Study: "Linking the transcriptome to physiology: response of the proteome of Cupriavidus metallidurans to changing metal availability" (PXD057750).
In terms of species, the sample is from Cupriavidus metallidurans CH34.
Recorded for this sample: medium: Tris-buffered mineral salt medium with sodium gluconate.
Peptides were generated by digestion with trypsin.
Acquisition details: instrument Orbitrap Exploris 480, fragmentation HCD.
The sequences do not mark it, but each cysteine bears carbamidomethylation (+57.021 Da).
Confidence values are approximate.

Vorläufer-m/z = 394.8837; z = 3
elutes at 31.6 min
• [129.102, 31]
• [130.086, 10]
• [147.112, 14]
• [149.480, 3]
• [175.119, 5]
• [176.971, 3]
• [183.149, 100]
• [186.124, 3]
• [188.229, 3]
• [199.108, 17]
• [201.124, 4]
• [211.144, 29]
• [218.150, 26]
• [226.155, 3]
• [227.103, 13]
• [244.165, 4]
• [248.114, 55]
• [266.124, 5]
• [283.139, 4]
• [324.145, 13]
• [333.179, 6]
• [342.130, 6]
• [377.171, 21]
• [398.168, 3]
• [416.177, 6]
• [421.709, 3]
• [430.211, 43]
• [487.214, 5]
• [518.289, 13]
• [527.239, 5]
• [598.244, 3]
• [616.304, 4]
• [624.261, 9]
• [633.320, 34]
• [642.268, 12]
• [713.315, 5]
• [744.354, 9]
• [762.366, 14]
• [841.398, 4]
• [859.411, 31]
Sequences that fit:
1. IPIPEN[+0.9840]GKDAK: 99%
Mods: deamidation on N6 | Monoisotopic mass: 1181.6292 Da | Mass error: +0.1 ppm | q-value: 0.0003 | Organism: Cupriavidus metallidurans
Peak identities: y1-H2O = 129.102; y1-NH3 = 130.086; y1 = 147.112; a2 = 183.149; int(GK) = 186.124; int(PE-CO) = 199.108; y2-NH3 = 201.124; b2 = 211.144; y2 = 218.150; int(PE) = 227.103; y3 = 333.179; int(PEN[+0.9840]) = 342.130; int(N[+0.9840]GKD) = 416.177; y8 2+ = 430.211; y5 = 518.289; y6 = 633.320; int(PEN[+0.9840]GKD) = 642.268; y7-H2O = 744.354; y7 = 762.366; y8-H2O = 841.398; y8 = 859.411